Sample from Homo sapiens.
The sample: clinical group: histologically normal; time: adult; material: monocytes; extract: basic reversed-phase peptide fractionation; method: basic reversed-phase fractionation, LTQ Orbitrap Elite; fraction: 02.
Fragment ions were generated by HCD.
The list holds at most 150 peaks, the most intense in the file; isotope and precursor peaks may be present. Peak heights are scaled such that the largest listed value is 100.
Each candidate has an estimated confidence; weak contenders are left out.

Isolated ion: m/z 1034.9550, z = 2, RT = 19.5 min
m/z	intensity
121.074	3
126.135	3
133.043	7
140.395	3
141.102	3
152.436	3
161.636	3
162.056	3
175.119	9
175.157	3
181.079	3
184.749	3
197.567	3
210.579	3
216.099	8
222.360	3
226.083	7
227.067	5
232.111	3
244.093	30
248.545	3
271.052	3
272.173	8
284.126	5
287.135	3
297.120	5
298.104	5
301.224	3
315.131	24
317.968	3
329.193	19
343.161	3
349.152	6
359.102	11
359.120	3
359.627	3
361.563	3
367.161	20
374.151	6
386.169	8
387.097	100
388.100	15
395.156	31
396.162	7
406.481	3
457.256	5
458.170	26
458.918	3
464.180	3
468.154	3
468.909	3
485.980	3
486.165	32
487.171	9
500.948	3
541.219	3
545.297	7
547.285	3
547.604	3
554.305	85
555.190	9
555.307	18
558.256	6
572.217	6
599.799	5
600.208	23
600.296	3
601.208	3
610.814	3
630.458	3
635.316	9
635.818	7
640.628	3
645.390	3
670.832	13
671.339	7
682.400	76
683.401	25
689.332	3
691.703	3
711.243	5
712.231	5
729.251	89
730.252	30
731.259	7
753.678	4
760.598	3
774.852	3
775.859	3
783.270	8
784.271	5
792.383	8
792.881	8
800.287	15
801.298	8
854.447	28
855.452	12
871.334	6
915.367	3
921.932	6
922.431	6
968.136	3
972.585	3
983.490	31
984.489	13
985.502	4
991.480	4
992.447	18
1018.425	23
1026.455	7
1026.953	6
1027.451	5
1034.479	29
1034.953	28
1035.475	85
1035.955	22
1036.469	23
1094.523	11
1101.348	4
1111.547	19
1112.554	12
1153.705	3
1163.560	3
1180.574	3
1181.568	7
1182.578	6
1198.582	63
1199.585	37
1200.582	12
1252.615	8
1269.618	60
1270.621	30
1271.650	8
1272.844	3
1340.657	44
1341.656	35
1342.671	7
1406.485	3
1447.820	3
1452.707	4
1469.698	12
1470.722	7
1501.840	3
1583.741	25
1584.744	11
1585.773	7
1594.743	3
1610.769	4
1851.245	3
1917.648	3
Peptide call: [Gln->pyro-Glu]-QDC[Carbamidomethyl]VNEAASQEGDKPQGPR
Assignment confidence: high, 99%
Mods: cyclisation to pyroglutamate on the N-terminus and carbamidomethylation on C3
Formula: C82H129N27O34S
Calculated mass: 2067.8916 Da
Precursor error: +1.9 ppm
Bond coverage: 16 of 18
Neutral mass: 2067.895 Da
Interpreted peaks: 387.097 (b(3)), 729.251 (b(6)), 554.305 (y(5)), 682.400 (y(6)), 1198.582 (y(11)), 1269.618 (y(12)), 1340.657 (y(13)), 1199.585 (y(11) M+1), 1341.656 (y(13) M+1), 486.165 (b(4)), 983.490 (y(9)), 244.093 (int NE), 1270.621 (y(12) M+1), 730.252 (b(6) M+1), 854.447 (y(8)), 1034.953 (precursor++), 458.170 (a(4)), 1583.741 (y(15)), 683.401 (y(6) M+1), 315.131 (int NEA), 600.208 (b(5)), 329.193 (y(3)), 1111.547 (y(10)), 555.307 (y(5) M+1), 800.287 (b(7)), 388.100 (b(3) M+1), 984.489 (y(9) M+1), 670.832 (y(13)++), 1200.582 (y(11) M+2), 1112.554 (y(10) M+1), 1469.698 (y(14)), 855.452 (y(8) M+1), 359.102 (a(3)), 1094.523 (y(10)-NH3), 1584.744 (y(15) M+1), 175.119 (y(1)), 635.316 (y(12)++), 487.171 (b(4) M+1), 272.173 (y(2)), 386.169 (int NEAA), 216.099 (int SQ), 671.339 (y(13)++ M+1), 635.818 (y(12)++ M+1), 133.043 (C(cam) immonium), 226.083 (int NE-H2O), 1342.671 (y(13) M+2), 731.259 (b(6) M+2), 921.932 (y(17)++), 572.217 (a(5)), 374.151 (int C[Carbamidomethyl]VN), 871.334 (b(8)), 922.431 (y(17)++ M+1), 711.243 (b(6)-H2O), 297.120 (int NEA-H2O), 457.256 (y(4)), 227.067 (b(2)), 712.231 (b(6)-NH3), 599.799 (y(11)++), 600.296 (y(11)++ M+1), 1180.574 (y(11)-H2O), 343.161 (int VNE), 287.135 (int ASQ), 601.208 (b(5) M+1), 468.154 (b(4)-H2O)